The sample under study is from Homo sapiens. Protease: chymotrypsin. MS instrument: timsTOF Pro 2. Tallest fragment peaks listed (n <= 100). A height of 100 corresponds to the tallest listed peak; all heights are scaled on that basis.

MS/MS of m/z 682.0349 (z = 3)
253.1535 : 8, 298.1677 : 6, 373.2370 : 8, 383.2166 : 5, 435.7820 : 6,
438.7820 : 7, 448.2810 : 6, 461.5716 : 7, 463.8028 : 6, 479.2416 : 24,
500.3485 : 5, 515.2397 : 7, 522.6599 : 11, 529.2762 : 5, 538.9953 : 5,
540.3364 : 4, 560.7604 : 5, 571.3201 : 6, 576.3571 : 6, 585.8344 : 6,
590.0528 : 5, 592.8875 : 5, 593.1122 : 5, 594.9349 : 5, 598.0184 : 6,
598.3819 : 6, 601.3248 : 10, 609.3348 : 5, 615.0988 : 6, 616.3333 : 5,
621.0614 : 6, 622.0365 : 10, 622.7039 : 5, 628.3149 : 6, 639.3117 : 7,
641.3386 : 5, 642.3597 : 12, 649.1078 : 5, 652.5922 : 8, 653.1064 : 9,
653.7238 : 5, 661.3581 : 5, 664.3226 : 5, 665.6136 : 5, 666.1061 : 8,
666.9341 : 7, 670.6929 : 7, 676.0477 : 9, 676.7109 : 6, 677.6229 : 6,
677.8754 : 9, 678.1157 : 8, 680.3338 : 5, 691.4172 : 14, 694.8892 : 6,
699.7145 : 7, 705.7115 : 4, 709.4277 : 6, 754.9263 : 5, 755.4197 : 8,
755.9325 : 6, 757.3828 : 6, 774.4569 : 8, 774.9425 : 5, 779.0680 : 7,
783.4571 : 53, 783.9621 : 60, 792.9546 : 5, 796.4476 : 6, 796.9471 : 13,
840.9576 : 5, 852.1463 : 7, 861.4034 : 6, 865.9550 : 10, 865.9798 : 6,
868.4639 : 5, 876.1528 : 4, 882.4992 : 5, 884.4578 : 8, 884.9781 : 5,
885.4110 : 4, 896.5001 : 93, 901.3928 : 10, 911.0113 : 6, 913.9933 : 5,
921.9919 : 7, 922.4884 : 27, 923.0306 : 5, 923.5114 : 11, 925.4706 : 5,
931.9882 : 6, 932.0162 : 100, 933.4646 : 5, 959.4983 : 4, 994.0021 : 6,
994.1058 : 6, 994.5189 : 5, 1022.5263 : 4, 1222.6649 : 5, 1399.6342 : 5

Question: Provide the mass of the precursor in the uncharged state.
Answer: 2043.083 Da, calculated as (m/z − 1.00728) × 3.

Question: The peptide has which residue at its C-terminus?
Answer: Tyrosine, Y.

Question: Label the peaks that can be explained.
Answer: 861.40: y8, 865.96: y16++, 922.49: y17++, 571.32: b5, 642.36: b6, 691.42: b13++, 783.46: b15++, 896.50: b17++, 932.02: b18++, 913.99: y17-NH3++, 774.46: b15-H2O++, 774.94: b15-NH3++, 923.03: b18-H2O++, 923.51: b18-NH3++, 676.05: precursor-H2O+++, 783.96: b15++ isotope

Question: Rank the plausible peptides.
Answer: SILEQAAKKTLPTPSPEAY, 0.99

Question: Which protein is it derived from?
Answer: Glutathione S-transferase theta-2B (GSTT2B, P0CG30), residues 215 to 233 (shared; other genes: 1).

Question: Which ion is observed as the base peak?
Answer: m/z 932.0162 = b18++; the first 18 residues (SILEQAAKKTLPTPSPEA), charge 2+.

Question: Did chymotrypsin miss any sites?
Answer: The sequence shows 1: after L3.

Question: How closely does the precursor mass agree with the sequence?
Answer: Against the calculated m/z of 682.0369, the error is -2.9 ppm.